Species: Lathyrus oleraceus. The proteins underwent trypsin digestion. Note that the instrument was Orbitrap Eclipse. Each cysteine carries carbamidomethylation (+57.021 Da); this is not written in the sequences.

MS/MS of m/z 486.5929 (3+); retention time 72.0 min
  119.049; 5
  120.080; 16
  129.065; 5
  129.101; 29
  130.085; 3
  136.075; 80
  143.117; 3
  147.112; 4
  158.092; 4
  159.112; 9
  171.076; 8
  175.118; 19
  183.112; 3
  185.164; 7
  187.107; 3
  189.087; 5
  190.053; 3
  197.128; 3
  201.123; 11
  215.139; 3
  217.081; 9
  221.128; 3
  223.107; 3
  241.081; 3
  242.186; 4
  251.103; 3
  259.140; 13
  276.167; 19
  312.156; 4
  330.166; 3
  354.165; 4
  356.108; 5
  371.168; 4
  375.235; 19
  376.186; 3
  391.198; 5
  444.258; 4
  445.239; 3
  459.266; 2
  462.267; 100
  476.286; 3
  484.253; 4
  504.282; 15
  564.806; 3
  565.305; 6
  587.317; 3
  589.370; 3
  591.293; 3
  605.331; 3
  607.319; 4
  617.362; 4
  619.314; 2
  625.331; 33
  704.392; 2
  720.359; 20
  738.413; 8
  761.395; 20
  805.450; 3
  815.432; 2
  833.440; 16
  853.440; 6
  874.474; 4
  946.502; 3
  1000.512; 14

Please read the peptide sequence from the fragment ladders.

Precursor at m/z 486.5929 and 3+, hence neutral mass 1456.757 Da.

y series | from C-terminus | start H2O + H+ (19.018):
y1 175.118: +156.100 = R
y2 276.167: +101.049 = T
y3 375.235: +99.068 = V
y4 462.267: +87.032 = S
y5 625.331: +163.064 = Y
y6 738.413: +113.082 = L/I
y7 853.440: +115.027 = D
y8 1000.512: +147.072 = F
Final y -> MH+: 457.25 = a gap, left open

Series: b; read from: N-terminus; start: a proton (1.007):
b2 217.081: +216.074 = a gap, perhaps D + T, or E + S
b3 330.166: +113.085 = L/I
b5 605.331: +275.165 = a gap, perhaps F + K
b6 720.359: +115.028 = D
b7 833.440: +113.081 = L/I

The complement of y 1000.512 lies 128.09 from b 330.166: K

Together the steps give (216.074 Da)LKFDLYSVTR, with each open stretch written as its mass. L = Leu or Ile.

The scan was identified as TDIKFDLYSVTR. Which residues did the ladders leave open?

TD weighs 216.075, for the gap of 216.074.
Peptide mass: 1456.756 Da (calculated).

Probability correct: 99%
Assigned peaks: y1 (175.118), y2 (276.167), y3 (375.235), y4 (462.267), y5 (625.331), y6 (738.413), y7 (853.440), y8 (1000.512), y9++ (564.806), b2 (217.081), b3 (330.166), b5 (605.331), b6 (720.359), b7 (833.440), y1-NH3 (158.092), y2-NH3 (259.140), y4-H2O (444.258), y4-NH3 (445.239), y5-H2O (607.319), b3-H2O (312.156), b5-H2O (587.317), b7-H2O (815.432), a2 (189.087), a7 (805.450), internal SV-CO (159.112), internal VT-H2O (183.112), internal SV (187.107), internal VT (201.123), internal YS-CO (223.107), internal IK (242.186), internal YS (251.103), internal FDL (376.186), internal KFD (391.198), internal DIKF (504.282), Imm-F (120.080), Imm-Y (136.075)